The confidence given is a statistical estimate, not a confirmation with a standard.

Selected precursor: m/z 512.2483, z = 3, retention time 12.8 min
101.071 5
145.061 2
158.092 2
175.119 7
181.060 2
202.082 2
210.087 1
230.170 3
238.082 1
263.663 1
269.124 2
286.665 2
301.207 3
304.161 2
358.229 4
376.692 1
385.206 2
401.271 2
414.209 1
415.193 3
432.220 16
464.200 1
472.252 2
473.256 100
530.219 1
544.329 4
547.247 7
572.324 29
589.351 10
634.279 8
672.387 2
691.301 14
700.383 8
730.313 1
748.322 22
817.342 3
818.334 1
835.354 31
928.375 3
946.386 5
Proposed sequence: (+229.16)-AGDVQSGGSDQER, 0.99
Mods: a TMT 6/10/11-plex tag on the N-terminus
Share of listed intensity explained: 90%
Source protein: Ryanodine receptor 1 (Ryr1, E9PZQ0)
Protein positions: 3482-3494
Measured neutral mass: 1533.723 Da
What each peak is: b3 = 473.256, y8 = 835.354, b4 = 572.324, y7 = 748.322, y3 = 432.220, y6 = 691.301, b5 = 700.383, y5 = 634.279, y1 = 175.119, y4 = 547.247, imm. Q = 101.071, y9-NH3 = 946.386, b2 = 358.229, a4 = 544.329, y3-NH3 = 415.193, y8-H2O = 817.342, b1 = 301.207, intact tag = 230.170, int. SG = 145.061, a5 = 672.387, y2 = 304.161, y1-NH3 = 158.092, int. SGG = 202.082, y7-H2O = 730.313, y8-NH3 = 818.334, y3-H2O = 414.209, y4-NH3 = 530.219

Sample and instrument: In terms of species, the sample is from Mus musculus. The digestion used trypsin. The instrument in this experiment was Orbitrap Fusion Lumos.